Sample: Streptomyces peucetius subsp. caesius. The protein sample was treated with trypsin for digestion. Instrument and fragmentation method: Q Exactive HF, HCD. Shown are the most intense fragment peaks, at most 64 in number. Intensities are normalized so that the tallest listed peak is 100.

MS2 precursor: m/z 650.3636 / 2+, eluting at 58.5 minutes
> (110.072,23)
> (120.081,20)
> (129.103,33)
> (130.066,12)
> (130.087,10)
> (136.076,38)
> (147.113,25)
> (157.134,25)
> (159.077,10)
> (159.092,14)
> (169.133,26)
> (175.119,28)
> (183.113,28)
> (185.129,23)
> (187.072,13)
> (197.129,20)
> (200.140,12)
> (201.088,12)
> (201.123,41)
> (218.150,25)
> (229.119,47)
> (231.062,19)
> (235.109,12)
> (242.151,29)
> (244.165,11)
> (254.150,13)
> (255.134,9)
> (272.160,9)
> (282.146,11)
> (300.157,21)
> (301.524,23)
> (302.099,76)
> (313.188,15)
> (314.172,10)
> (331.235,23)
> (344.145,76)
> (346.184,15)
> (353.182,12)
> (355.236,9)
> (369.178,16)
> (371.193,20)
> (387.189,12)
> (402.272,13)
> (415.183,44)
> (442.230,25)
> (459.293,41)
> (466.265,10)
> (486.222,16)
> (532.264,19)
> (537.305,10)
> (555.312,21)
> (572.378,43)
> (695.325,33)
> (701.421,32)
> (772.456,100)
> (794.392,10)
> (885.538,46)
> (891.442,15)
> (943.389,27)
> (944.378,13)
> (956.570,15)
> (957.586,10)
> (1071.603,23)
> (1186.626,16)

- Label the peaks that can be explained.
  m/z 147.113: y1
m/z 218.150: y2
m/z 331.235: y3
m/z 402.272: y4
m/z 459.293: y5
m/z 572.378: y6
m/z 701.421: y7
m/z 772.456: y8
m/z 885.538: y9
m/z 956.570: y10
m/z 1071.603: y11
m/z 1186.626: y12
m/z 229.119: b2
m/z 344.145: b3
m/z 415.183: b4
m/z 129.103: y1-H2O
m/z 130.087: y1-NH3
m/z 200.140: y2-H2O
m/z 201.123: a2
m/z 387.189: a4
m/z 157.134: internal AL-CO
m/z 159.077: internal DA-CO
m/z 185.129: internal AL
m/z 187.072: internal DA
m/z 201.088: internal AE
m/z 231.062: internal DD
m/z 242.151: internal LGA
m/z 300.157: internal DAL
m/z 302.099: internal DDA
m/z 313.188: internal GALA
m/z 314.172: internal LAE
m/z 355.236: internal LGAL
m/z 371.193: internal DALA

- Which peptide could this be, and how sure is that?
  IDDALAELGALAK, probability 99%

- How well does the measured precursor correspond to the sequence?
  Taking 650.3614 as the calculated m/z, the error equals +3.4 ppm.